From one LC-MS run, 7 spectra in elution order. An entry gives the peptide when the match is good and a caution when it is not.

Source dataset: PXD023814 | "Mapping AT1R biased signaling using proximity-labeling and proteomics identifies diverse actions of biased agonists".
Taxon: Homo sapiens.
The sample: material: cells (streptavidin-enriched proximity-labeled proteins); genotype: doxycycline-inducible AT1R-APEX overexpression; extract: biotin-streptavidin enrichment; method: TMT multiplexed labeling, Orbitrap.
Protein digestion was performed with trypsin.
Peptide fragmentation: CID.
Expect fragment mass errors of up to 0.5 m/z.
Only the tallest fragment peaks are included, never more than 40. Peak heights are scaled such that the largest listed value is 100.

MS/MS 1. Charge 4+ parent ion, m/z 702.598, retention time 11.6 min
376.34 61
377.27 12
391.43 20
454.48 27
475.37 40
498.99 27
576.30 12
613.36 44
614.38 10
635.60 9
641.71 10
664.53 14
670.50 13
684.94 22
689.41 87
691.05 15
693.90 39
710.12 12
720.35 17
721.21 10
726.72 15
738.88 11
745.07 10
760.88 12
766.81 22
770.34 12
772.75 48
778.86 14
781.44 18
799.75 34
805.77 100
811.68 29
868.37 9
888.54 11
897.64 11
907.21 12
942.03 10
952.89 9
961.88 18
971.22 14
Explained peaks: no ion series assigned
Putative peptide: unidentified
Measured neutral mass: 2806.363 Da

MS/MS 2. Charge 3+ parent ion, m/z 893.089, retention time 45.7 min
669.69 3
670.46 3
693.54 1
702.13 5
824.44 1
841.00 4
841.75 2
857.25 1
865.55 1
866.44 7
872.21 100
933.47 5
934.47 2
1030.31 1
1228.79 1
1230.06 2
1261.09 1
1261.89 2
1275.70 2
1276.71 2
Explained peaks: 933.47 y6, 702.13 y10^2+, 1275.70 b9, 934.47 y6 isotope
Putative peptide: (+229.16)-DNLTLWTSDM(+15.99)QGDGEEQNK(+229.16) and a sodium ion in place of a proton (+21.982 Da), position not fixed by the fragments, probability 40%
Measured neutral mass: 2676.245 Da

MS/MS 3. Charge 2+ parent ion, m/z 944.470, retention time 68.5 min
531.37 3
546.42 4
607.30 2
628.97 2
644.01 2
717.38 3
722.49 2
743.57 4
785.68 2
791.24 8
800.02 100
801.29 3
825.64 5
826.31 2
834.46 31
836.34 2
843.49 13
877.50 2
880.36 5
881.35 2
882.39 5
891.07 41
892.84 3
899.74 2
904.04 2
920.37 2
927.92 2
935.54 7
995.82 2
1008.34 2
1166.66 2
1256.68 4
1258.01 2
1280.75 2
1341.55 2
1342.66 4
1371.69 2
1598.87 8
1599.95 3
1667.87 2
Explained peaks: 531.37 b3 +(+229.16)-TSI, 717.38 b5 +DA, 880.36 b6 +Y, 1256.68 b9 +DNF, 1371.69 b10 +D, 1598.87 b12 +NI, 843.49 b13^2+ +S, 1667.87 b13-18, 935.54 precursor-18^2+, 881.35 b6 isotope, 1599.95 b12 isotope
Putative peptide: (+229.16)-TSIDAYDNFDNISLA, probability 90%
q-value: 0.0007; From protein: Clathrin heavy chain 1 (CLTC, Q00610); Measured neutral mass: 1886.925 Da

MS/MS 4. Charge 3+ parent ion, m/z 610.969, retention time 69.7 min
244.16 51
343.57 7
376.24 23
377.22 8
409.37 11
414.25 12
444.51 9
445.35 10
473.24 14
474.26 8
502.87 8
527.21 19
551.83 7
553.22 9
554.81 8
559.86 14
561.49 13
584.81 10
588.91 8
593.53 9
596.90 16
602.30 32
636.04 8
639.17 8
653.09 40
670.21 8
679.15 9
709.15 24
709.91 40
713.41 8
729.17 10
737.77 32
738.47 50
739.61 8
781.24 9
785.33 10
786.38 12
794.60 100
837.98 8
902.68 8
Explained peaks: 244.16 y2 +PQ, 414.25 y4 +GI, 527.21 y5 +L, 713.41 y6 +W, 561.49 b3 +(+229.16)-EAM, 559.86 b8^2+, 653.09 b9^2+ +W, 737.77 b11^2+ +LG, 794.60 b12^2+ +I
Putative peptide: (+229.16)-EAMQQADDWLGIPQ, probability 90%
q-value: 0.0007; From protein: Filamin-A (FLNA, P21333); Measured neutral mass: 1829.885 Da

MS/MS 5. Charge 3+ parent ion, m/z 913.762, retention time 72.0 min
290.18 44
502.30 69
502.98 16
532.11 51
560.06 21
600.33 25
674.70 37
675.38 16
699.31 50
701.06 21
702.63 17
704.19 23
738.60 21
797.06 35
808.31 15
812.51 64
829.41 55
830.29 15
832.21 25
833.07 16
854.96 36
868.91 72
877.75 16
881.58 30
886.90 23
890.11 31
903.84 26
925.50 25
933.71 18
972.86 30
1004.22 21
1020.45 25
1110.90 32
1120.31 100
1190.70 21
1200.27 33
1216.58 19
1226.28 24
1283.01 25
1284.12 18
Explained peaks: no ion series assigned
Putative peptide: no confident match
Measured neutral mass: 2738.264 Da

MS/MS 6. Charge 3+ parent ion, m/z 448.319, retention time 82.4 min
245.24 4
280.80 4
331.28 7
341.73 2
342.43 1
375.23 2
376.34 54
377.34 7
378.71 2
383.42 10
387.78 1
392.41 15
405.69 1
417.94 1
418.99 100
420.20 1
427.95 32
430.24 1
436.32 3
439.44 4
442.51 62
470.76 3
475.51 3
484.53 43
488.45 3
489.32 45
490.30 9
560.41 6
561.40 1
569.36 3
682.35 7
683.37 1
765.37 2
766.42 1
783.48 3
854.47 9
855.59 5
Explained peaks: 376.34 y1 +K(+229.16), 489.32 y2 +I, 245.24 y2^2+, 560.41 y3 +A, 280.80 y3^2+, 331.28 y4^2+ +T, 569.36 b3 +(+229.16)-LLI, 682.35 b4 +L, 783.48 b5 +T, 392.41 b5^2+, 854.47 b6 +A, 427.95 b6^2+, 484.53 b7^2+ +I, 378.71 y5-18^2+, 383.42 b5-18^2+, 418.99 b6-18^2+, 475.51 b7-18^2+, 442.51 precursor-18^3+, 377.34 y1 isotope, 490.30 y2 isotope, 561.40 y3 isotope, 683.37 b4 isotope, 855.59 b6 isotope
Putative peptide: (+229.16)-LLILTAIK(+229.16), probability 99%
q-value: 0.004; Measured neutral mass: 1341.935 Da

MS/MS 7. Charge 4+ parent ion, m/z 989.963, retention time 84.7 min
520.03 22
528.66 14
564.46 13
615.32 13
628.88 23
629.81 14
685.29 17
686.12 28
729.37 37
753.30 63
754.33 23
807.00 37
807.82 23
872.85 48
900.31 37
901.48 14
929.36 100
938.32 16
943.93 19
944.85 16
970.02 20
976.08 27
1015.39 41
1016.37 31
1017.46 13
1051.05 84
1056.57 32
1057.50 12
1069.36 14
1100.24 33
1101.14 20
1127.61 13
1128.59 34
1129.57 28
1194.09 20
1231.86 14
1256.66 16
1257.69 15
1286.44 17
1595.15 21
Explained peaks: 753.30 y6, 900.31 y7 +F, 1015.39 y8 +D, 1128.59 y9 +I, 1286.44 y11 +GT, 615.32 b4, 729.37 b5 +N, 1056.57 b8 +PTE, 1127.61 b9 +A, 564.46 b9^2+, 1256.66 b10 +E, 628.88 b10^2+, 685.29 b11^2+ +L, 807.00 b13^2+ +QD, 1100.24 b18^2+, 754.33 y6 isotope, 901.48 y7 isotope, 1016.37 y8 isotope, 1057.50 b8 isotope, 1129.57 y9 isotope, 1257.69 b10 isotope
Putative peptide: (+229.16)-SLGQNPTEAELQDMINEVDADGNGTIDFPEFLTM(+15.99), probability 90%
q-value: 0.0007; From protein: Calmodulin-1 (CALM1, P0DP23); Measured neutral mass: 3955.823 Da